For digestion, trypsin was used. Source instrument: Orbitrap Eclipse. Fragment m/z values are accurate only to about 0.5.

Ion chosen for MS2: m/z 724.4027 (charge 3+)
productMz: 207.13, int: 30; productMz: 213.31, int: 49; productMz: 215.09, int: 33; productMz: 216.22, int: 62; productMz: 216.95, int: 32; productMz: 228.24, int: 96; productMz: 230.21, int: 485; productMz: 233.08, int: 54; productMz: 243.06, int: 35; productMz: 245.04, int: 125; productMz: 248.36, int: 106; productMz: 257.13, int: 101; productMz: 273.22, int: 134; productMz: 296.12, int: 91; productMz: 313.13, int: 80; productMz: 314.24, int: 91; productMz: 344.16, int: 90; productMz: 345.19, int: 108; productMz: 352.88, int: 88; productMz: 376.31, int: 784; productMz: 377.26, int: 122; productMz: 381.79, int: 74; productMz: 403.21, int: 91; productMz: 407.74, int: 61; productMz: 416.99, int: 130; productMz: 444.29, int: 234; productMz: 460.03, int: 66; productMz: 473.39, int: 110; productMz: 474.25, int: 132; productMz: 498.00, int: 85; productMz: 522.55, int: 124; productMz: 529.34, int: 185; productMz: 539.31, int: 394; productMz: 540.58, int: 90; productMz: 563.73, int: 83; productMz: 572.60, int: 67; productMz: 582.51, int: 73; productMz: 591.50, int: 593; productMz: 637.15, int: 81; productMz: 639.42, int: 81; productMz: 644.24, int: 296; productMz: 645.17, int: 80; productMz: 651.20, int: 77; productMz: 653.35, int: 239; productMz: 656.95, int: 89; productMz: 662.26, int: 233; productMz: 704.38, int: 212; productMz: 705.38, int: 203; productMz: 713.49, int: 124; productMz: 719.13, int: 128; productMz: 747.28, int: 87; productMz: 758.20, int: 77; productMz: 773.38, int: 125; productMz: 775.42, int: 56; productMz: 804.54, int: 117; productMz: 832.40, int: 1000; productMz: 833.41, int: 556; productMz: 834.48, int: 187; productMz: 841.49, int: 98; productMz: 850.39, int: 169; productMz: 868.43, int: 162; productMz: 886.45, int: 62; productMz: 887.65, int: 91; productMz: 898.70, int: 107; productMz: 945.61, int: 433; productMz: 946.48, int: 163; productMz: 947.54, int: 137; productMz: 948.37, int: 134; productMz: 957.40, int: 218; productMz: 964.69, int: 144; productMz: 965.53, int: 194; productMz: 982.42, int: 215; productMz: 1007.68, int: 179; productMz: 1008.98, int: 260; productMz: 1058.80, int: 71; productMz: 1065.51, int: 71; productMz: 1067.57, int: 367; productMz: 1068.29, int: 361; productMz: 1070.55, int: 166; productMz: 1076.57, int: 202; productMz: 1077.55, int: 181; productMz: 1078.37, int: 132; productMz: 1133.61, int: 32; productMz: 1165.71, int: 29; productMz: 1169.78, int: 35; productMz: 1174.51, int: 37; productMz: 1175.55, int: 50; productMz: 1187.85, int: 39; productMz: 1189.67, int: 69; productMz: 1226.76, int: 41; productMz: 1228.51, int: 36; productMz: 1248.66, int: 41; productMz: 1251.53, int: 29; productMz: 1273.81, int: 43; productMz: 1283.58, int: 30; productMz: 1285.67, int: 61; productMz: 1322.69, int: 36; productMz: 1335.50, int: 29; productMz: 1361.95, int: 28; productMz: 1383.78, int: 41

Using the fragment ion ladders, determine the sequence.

Precursor at m/z 724.4027 and 3+, hence neutral mass 2170.186 Da.

We read the y series from the C-terminus, starting from water plus a proton (19.018):
y1 376.31: +357.29 = K(+229.16)
y2 539.31: +163.00 = Y
y3 653.35: +114.04 = N
y5 868.43: +215.08 = maybe N + T, or Q + S; order not shown
y6 982.42: +113.99 = N
y8 1226.76: +244.34 = maybe D + E, or F + P, or L/I + M, or M(+15.99) + P; order not shown
Subtracting the last y ion from MH+: 944.43 = residues not identified by this step

With a proton (1.007) as the starting point, the b ladder from the N-terminus reads:
b2 444.29: +443.28 = maybe D + V, or L/I + T, after taking off the terminal +229.16; order not shown
b3 591.50: +147.21 = F
b4 704.38: +112.88 = L/I
b5 832.40: +128.02 = Q
b6 945.61: +113.21 = L/I
b7 1076.57: +130.96 = M
b8 1189.67: +113.10 = L/I

Partial sequence: {443.28}FLQLMLN{215.08}NYK(tmt). L = Leu or Ile.

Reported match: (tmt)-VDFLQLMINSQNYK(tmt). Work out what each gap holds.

443.28: (tmt)-VD, 443.258 by calculation
215.08: SQ, 215.091 by calculation
Total: 2170.186 Da calculated, 2170.186 Da from the precursor.

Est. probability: 99%
Explained peaks:
y(1) 376.31
y(2) 539.31
y(3) 653.35
y(5) 868.43
y(6) 982.42
y(8) 1226.76
b(2) 444.29
b(3) 591.50
b(4) 704.38
b(5) 832.40
b(6) 945.61
b(7) 1076.57
b(8) 1189.67
b(13)++ 898.70
y(5)-H2O 850.39
y(6)-NH3 965.53
y(9)-NH3 1322.69
b(9)-H2O 1285.67
y(1) 13C 377.26
b(5) 13C 833.41
b(6) 13C 946.48